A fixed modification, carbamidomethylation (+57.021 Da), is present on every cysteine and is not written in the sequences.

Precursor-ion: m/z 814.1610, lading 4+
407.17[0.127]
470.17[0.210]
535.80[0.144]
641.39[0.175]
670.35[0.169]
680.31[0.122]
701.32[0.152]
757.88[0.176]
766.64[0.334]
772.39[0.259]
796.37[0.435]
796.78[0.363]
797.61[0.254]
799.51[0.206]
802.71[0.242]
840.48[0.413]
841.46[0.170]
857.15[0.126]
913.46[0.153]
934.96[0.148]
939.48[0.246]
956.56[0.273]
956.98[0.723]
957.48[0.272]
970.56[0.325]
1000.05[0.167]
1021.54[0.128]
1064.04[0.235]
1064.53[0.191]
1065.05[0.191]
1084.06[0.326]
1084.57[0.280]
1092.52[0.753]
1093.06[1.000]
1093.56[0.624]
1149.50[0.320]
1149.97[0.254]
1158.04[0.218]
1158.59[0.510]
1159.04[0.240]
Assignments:
956.56,y17++
1064.04,y19++ +SQ
1092.52,y20++ +G
1158.04,y21++ +M
670.35,b6
840.48,b8 +GL
939.48,b9 +V
857.15,b16-H2O++
841.46,b8 isotope
Peptide candidates:
* MQSPLLGLVMGSQSDWETLQAAAEHLEALK (0.60)
Neutral mass: 3252.615 Da

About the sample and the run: Species sampled: Acidithiobacillus caldus. Proteins were subjected to digestion with trypsin. Run on LTQ Orbitrap Elite. Fragments were measured at unit resolution, so match them within 0.5 m/z.